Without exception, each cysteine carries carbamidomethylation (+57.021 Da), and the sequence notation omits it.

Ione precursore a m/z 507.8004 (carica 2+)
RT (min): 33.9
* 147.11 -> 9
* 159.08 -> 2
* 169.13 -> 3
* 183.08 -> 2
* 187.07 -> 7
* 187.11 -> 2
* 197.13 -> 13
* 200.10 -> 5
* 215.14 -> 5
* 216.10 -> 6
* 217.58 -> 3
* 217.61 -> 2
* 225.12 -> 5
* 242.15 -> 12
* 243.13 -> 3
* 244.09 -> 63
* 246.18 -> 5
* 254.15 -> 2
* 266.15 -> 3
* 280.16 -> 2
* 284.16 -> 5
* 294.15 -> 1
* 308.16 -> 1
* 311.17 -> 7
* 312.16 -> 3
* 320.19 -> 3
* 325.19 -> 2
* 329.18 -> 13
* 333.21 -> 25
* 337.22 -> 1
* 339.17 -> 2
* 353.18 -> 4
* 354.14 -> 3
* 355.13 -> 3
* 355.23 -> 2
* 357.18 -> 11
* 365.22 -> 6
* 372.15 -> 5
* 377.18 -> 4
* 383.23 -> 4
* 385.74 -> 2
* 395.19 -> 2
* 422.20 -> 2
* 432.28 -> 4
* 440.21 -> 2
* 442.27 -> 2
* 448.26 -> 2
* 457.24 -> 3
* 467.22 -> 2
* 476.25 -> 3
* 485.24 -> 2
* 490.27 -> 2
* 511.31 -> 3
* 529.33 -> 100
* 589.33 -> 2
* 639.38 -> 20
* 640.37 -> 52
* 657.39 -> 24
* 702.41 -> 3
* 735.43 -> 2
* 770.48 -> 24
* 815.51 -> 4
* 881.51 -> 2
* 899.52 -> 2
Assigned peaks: y1 +K at 147.11, y4 +NTQ at 490.27, y5 +V at 589.33, y6 +L at 702.41, y7 +L at 815.51, b2 +AQ at 200.10, b6 at 639.38, b2-NH3 at 183.08
Proposed peptides: {"AQLLVNTQK": 0.85}
Modified residues: none | Error: -0.7 ppm | Intensity explained: 9% | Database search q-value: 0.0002 | Organism: Bos taurus | Measured neutral mass: 1013.586 Da | Order not shown by the fragments: A1-Q2, T7-Q8
Apparently also in the isolation window: GGEIQPVSVK (2+), giving b3 at 244.09, y2 at 246.18, y3 at 333.21, b4 at 357.18, y4 at 432.28, b5 at 485.24, y5 at 529.33, y6 at 657.39, y7 at 770.48, y8 at 899.52

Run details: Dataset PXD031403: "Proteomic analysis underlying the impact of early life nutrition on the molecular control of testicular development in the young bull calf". The sample originates from Bos taurus. Conditions of this sample: material: testes parenchyma. Proteins were proteolysed with trypsin. Instrument: Q Exactive (fragmentation by HCD).